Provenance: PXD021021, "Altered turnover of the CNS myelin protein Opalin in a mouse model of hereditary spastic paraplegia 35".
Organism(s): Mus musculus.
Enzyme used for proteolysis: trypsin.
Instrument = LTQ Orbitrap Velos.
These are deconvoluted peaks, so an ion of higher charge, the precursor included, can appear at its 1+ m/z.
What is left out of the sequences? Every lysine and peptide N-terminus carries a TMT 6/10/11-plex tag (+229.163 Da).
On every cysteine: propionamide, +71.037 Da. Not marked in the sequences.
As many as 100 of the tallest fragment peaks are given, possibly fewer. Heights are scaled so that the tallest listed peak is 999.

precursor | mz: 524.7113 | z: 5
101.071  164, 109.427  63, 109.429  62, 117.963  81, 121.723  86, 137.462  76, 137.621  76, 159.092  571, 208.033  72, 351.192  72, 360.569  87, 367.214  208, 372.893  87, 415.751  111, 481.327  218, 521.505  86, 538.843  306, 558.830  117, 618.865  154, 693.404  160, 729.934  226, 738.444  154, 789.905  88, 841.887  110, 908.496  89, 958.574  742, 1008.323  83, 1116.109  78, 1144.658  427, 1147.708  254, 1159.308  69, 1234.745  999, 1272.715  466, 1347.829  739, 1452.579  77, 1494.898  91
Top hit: EKNQWQLSADDLKK [0.99]
Molecular formula: C106[13C]16H199N25[15N]4O33; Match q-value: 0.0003; Protein match: 2',3'-cyclic-nucleotide 3'-phosphodiesterase (Cnp, P16330); Position in protein: 162-175; Stretches of unproven order: E1-Q4, D11-K14
Peak annotations:
101.07,imm Q
159.09,imm W
481.33,y4^2
538.84,y5^2
693.40,b7^2
729.93,y9-NH3^2
738.44,y9^2
958.57,b4
1144.66,b5
1147.71,y6
1234.75,y7
1272.72,b6
1347.83,y8